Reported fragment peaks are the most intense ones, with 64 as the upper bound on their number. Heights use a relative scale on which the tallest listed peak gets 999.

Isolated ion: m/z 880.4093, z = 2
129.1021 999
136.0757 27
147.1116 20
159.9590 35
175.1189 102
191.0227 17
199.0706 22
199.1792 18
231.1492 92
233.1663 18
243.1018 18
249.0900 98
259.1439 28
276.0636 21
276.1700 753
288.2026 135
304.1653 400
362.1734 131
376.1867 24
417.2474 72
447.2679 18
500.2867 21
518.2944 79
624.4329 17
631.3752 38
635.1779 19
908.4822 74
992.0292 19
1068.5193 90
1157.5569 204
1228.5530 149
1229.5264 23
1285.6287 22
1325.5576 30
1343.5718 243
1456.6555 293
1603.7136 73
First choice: [+57.0215]-VFLDC[+57.0215]C[+57.0215]NYITELR (moderate)
Neutral mass: 1758.804 Da
Annotated peaks:
175.12	y1 +R
288.20	y2 +L
518.29	y4 +TE
631.38	y5 +I
908.48	y7 +NY
1068.52	y8 +C[+57.0215]
1228.55	y9 +C[+57.0215]
1456.66	y11 +LD
1603.71	y12 +F
304.17	b2 +[+57.0215]-VF
417.25	b3 +L
1343.57	b10
500.29	y4-H2O
1325.56	b10-H2O
129.10	a1
276.17	a2
276.06	int. DC[+57.0215]
376.19	int. FLD
136.08	imm Y

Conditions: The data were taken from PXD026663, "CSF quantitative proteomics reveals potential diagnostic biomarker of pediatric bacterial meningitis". The origin of the sample is Homo sapiens. Sample conditions: material: cerebrospinal fluid. Digestion of the proteins employed trypsin. MS used: Q Exactive. Processing: isotope clusters collapsed and converted to charge 1; other peaks left as measured.